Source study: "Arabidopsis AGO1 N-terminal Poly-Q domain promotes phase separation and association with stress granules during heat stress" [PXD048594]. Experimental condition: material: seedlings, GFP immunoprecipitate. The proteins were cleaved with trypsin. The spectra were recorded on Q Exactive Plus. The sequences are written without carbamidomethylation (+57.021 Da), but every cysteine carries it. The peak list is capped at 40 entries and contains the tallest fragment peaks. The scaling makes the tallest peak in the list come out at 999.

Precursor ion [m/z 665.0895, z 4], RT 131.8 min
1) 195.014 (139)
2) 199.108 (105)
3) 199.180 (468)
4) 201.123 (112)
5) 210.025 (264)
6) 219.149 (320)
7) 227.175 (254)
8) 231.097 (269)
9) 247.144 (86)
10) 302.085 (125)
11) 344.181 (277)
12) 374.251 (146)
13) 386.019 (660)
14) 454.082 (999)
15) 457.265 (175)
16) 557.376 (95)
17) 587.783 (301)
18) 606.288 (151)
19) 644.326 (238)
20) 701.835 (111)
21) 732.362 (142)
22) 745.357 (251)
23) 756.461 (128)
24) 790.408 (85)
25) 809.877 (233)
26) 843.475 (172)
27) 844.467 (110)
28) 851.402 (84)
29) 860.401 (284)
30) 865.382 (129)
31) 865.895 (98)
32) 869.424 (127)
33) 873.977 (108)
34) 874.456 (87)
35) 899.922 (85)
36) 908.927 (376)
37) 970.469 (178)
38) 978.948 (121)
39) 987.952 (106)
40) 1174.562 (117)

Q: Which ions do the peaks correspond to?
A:
y(3) +AKR	374.25
y(6) +NED	732.36
y(7) +H	869.42
y(8) +T	970.47
y(10) +GF	1174.56
y(10)++	587.78
y(11)++ +L	644.33
y(12)++ +D	701.84
y(13)++ +S	745.36
y(14)++ +E	809.88
y(15)++ +T	860.40
y(16)++ +P	908.93
y(16)+++	606.29
y(18)++ +GT	987.95
b(2) +LL	227.18
b(4) +TE	457.27
y(16)-H2O++	899.92
y(18)-H2O++	978.95
a(2)	199.18
internal TP	199.11
internal TE	231.10
internal LTE	344.18

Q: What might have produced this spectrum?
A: LLTELLGTPTESDLGFTHNEDAKR, firm, 99%

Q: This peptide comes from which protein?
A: Mitogen-activated protein kinase 3 (MPK3, Q39023), residues 250 to 273; number of other genes with the same peptide: 1.

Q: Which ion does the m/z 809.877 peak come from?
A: That peak, m/z 809.877, is y(14)++: the last 14 residues (ESDLGFTHNEDAKR), charge 2+.

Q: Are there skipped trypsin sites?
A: The missed-cleavage count is 1, with no cut after K23.

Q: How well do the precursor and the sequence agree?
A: The m/z should be 665.0909 in theory, so the error is -2.1 ppm.